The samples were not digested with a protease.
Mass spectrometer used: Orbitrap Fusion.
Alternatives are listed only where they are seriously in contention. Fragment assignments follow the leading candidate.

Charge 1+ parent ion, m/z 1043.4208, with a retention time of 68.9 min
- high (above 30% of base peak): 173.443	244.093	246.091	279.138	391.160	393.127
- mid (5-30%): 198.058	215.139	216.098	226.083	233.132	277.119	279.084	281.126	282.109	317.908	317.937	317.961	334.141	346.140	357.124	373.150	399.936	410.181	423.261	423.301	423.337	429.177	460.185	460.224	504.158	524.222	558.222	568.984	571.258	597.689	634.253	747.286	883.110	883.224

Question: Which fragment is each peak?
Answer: 215.139 = y2-CH4SO, 216.098 = a2, 244.093 = b2, 246.091 = int GGM, 279.138 = y2, 334.141 = int FEG, 391.160 = b3, 393.127 = int GGMM[+15.9949], 410.181 = y3, 460.224 = y5-CH4SO, 524.222 = y5, 634.253 = b6, 747.286 = b7-H2O

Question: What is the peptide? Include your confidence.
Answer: NEFEGGMM[+15.9949]L - 0.98

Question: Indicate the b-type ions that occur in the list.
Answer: b2, b3 and b6.

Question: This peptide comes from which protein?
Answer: ATP-binding cassette sub-family F member 2 (ABCF2, Q9UG63), residues 560 to 568.

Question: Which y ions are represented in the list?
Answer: y2, y3 and y5.